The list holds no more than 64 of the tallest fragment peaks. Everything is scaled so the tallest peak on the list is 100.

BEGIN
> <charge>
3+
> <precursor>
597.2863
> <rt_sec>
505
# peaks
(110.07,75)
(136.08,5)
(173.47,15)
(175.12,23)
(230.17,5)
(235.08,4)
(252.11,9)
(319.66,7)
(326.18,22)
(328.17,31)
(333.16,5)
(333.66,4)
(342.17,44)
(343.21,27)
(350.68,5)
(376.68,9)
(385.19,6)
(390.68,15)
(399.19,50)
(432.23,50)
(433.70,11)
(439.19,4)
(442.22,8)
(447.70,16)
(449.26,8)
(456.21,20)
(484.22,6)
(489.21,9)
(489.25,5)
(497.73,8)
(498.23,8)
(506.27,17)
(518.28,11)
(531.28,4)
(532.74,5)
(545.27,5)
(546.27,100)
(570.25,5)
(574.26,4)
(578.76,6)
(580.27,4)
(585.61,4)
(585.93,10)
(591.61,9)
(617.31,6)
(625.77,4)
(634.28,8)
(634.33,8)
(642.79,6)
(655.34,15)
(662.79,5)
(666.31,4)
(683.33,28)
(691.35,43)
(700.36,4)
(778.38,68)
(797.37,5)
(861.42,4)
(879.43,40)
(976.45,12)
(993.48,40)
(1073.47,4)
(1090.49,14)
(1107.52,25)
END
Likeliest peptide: (tmt)-SDNHNNTSGQYPAR
Match probability: 0.99
Modified residues: a TMT 6/10/11-plex tag on the N-terminus
Elemental formula: C70[13C]4H113N24[15N]O27
Monoisotopic mass: 1788.8342 Da
Precursor error: +1.6 ppm
Share of listed intensity explained: 83%
Cleavages seen: 11 of 13
From protein: HTH La-type RNA-binding domain-containing protein (CTHT_0009940, G0S0G5)
Residues: 517-530
Ions assigned: 110.07 imm H; 136.08 imm Y; 175.12 y1; 230.17 whole tag; 252.11 internal NH; 326.18 y3-17; 333.16 b4-18^2; 333.66 b4-17^2; 342.17 b4^2; 343.21 y3; 390.68 b5-17^2; 399.19 b5^2; 432.23 b2; 447.70 b6-17^2; 456.21 b6^2; 489.25 y4-17; 497.73 b7-18^2; 498.23 b7-18^2 13C; 506.27 y4; 518.28 a3; 546.27 b3; 570.25 b9-17^2; 578.76 b9^2; 591.61 precursor-17^3; 617.31 y5-17; 634.28 b10-17^2; 634.33 y5; 642.79 b10^2; 655.34 a4; 666.31 b4-17; 683.33 b4; 691.35 y6; 778.38 y7; 797.37 b5; 861.42 y8-18; 879.43 y8; 976.45 y9-17; 993.48 y9; 1090.49 y10-17; 1107.52 y10

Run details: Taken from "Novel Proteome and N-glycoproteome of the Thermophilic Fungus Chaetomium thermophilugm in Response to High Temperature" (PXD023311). organism=Thermochaetoides thermophila. Conditions of this sample: strain: CGMCC 3.17990; material: mycelium; medium: CCM medium; time: 3 days growth; temperature: 30, 50 and 55 °C mixed in one TMT set; fraction: 2. The proteins underwent trypsin digestion. Recorded with HCD fragmentation (instrument: Q Exactive Plus).